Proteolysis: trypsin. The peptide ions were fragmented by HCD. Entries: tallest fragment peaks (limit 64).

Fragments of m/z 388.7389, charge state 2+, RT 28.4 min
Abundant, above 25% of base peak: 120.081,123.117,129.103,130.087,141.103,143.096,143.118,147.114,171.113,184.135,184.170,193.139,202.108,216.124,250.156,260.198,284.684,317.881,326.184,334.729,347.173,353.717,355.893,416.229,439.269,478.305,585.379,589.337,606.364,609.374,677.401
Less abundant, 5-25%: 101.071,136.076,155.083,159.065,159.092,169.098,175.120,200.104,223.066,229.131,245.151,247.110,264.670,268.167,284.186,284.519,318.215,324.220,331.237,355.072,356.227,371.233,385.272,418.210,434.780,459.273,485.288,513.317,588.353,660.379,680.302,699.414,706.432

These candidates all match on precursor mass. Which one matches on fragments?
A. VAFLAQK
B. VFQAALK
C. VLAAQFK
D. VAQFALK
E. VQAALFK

Pick D, VAQFALK. Count the b and y ions that match: 4 for A, 4 for B, 2 for C, 7 for D and 3 for E.

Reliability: near certain
Assigned peaks: 101.07 imm Q | 120.08 imm F | 129.10 y1-H2O | 130.09 y1-NH3 | 143.12 a2 | 147.11 y1 | 171.11 b2 | 260.20 y2 | 331.24 y3 | 347.17 internal AQF | 418.21 internal AQFA | 478.31 y4 | 589.34 y5-NH3 | 606.36 y5 | 660.38 y6-NH3 | 677.40 y6